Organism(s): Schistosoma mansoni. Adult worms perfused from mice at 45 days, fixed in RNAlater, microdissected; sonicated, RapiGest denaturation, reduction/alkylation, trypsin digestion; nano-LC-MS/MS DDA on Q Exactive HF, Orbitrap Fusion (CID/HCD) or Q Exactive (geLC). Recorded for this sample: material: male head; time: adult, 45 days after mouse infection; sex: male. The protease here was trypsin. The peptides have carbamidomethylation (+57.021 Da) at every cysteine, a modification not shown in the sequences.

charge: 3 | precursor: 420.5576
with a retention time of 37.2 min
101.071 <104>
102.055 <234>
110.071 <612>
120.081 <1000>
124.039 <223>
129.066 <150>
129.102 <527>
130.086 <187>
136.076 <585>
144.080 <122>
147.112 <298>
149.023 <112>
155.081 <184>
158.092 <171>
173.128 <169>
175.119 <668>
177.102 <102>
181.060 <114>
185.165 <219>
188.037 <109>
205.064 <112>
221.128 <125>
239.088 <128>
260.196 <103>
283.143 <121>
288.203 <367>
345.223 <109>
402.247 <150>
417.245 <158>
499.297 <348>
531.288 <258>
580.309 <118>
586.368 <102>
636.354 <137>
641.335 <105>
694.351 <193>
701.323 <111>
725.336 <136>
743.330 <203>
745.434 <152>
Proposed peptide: GM(+15.99)VPNPHLGPPK
Confidence in the match: high, 90%
PTMs: oxidation on M2
Mass error: +1.4 ppm
Bonds covered: 3 of 11
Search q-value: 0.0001
Observed mass: 1258.651 Da
Order not fixed by the main ion series: G1-M2, V3-N5, P6-P11
Assigned peaks:
101.071 <104> n/a
102.055 <234> n/a
110.071 <612> immonium H
120.081 <1000> n/a
124.039 <223> n/a
129.066 <150> n/a
129.102 <527> y1-H2O
130.086 <187> y1-NH3
136.076 <585> n/a
144.080 <122> n/a
147.112 <298> y1
149.023 <112> n/a
155.081 <184> n/a
158.092 <171> n/a
173.128 <169> n/a
175.119 <668> n/a
177.102 <102> n/a
181.060 <114> n/a
185.165 <219> n/a
188.037 <109> n/a
205.064 <112> b2
221.128 <125> n/a
239.088 <128> n/a
260.196 <103> n/a
283.143 <121> n/a
288.203 <367> n/a
345.223 <109> n/a
402.247 <150> n/a
417.245 <158> n/a
499.297 <348> n/a
531.288 <258> n/a
580.309 <118> n/a
586.368 <102> n/a
636.354 <137> n/a
641.335 <105> n/a
694.351 <193> n/a
701.323 <111> n/a
725.336 <136> n/a
743.330 <203> n/a
745.434 <152> y7